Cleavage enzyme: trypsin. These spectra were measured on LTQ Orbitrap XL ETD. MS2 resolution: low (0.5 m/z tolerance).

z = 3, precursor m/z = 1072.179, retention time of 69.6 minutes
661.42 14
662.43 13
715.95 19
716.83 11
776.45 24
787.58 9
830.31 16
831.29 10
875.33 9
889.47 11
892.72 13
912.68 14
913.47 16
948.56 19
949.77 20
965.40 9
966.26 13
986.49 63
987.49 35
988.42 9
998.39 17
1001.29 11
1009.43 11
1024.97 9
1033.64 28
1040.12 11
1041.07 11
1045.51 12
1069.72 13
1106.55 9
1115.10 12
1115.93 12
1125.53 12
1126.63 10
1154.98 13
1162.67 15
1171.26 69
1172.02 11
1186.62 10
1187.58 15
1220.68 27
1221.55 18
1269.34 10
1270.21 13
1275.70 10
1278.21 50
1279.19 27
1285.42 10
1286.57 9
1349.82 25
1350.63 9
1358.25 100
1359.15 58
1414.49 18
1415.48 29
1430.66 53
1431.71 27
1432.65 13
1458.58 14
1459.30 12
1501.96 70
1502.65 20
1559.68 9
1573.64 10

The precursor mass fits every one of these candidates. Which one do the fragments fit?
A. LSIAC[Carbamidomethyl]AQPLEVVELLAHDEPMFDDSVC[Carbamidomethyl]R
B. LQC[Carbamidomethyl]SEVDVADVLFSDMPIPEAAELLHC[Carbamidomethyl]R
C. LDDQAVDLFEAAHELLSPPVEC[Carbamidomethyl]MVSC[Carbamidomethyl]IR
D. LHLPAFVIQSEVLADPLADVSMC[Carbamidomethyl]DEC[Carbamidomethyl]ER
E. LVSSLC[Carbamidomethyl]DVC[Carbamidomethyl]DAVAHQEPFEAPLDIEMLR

LVSSLC[Carbamidomethyl]DVC[Carbamidomethyl]DAVAHQEPFEAPLDIEMLR, choice E. Matching the b and y ions to the spectrum gives 4 for A, 2 for B, 1 for C, 2 for D and 21 for E.

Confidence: 0.99
Fragment matches: 1358.25 (y23(2+)) | 1501.96 (y26(2+)) | 1171.26 (y20(2+)) | 986.49 (y8) | 1430.66 (y12) | 1278.21 (y22(2+)) | 987.49 (y8 13C) | 1033.64 (y18(2+)) | 1220.68 (y21(2+) or b11) | 1431.71 (y12 13C) | 776.45 (y6) | 948.56 (y16(2+)) | 715.95 (y12(2+)) | 998.39 (y17(2+)) | 661.42 (y5) | 1115.10 (b20(2+)) | 889.47 (y7) | 1186.62 (y10) | 1559.68 (y13)